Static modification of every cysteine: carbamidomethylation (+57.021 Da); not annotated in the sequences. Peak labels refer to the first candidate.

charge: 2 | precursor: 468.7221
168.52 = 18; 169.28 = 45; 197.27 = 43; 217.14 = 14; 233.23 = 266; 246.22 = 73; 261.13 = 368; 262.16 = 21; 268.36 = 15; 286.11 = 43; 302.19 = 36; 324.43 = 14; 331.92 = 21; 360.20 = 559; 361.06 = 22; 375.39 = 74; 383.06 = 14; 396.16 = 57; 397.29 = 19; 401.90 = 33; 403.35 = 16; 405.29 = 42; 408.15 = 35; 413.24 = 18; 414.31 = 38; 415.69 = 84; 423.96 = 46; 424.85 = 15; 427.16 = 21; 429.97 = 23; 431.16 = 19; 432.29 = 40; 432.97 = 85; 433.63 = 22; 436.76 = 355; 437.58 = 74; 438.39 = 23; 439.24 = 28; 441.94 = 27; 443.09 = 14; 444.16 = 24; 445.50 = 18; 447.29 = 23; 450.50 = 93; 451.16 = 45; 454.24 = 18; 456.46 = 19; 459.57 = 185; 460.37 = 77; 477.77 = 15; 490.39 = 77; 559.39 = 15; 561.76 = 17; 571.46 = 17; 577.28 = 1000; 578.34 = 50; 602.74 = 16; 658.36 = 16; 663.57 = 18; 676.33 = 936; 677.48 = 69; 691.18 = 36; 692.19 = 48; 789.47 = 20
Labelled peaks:
233.23,a2+
246.22,y2+
261.13,b2+
360.20,b3+
361.06,b3+ isotope
447.29,b4+
459.57,precursor-H2O++
577.28,y5+
578.34,y5+ isotope
676.33,y6+
677.48,y6+ isotope
Shortlist:
#1 M(+15.99)LVSDEAR, 0.99
PTMs: oxidation on M1 | Formula: C37H65N11O15S | Theoretical neutral mass: 935.4382 Da | Explained intensity: 63% | Cleavages seen: 4 of 7 | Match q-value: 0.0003 | Organism: Oryza sativa | Precursor neutral mass: 935.430 Da | Order taken from the database: M1-L2, D5-E6, A7-R8

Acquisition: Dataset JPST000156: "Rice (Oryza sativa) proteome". Sample source (organism): Oryza sativa. Recorded for this sample: material: undifferentiated cultured cells; extract: tryptic digest; fraction: IEF fraction 1. Protease used: trypsin. Data acquired on LTQ Orbitrap. Fragment tolerance: 0.5 m/z.